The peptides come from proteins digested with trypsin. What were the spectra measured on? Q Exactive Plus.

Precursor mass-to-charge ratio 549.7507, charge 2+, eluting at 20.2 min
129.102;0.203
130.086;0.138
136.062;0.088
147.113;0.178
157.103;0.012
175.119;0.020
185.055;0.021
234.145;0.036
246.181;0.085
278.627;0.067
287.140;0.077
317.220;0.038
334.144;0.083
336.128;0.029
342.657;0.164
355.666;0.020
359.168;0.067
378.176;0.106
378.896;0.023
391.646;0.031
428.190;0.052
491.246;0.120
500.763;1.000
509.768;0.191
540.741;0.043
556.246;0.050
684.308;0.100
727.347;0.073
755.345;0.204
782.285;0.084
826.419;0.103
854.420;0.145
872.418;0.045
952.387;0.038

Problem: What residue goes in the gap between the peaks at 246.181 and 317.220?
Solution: The interval measures 71.039 and matches alanine (A), residue mass 71.037.

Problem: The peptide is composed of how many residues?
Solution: Its length is 9 residues.

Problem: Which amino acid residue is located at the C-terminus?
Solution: Residue: lysine (K).

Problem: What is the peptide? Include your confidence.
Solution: RSDS(ph)QQAVK
Confidence: 85%
Runners-up: RS(ph)DSQQAVK (15%)
Same sequence; the site is what is uncertain.

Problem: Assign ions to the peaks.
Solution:
y1-H2O 129.102
y1-NH3 130.086
y1 147.113
y2 246.181
b5-H3PO4^2+ 278.627
y3 317.220
b6-H3PO4^2+ 342.657
b3 359.168
b7-H3PO4^2+ 378.176
b6^2+ 391.646
p-H3PO4^2+ 500.763
p-H2O^2+ 540.741
b5-H3PO4 556.246
b6-H3PO4 684.308
b7-H3PO4 755.345
b6 782.285
b8-H3PO4 854.420
b8 952.387

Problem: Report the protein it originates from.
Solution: Sorting nexin-17 (SNX17, Q15036), residues 406 to 414.

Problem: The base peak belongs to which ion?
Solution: The ion at m/z 500.763 is p-H3PO4^2+, corresponding to the whole peptide after loss of phosphoric acid.

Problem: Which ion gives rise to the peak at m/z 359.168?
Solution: The signal at m/z 359.168 corresponds to b3, namely the first 3 residues (RSD), charge 1+.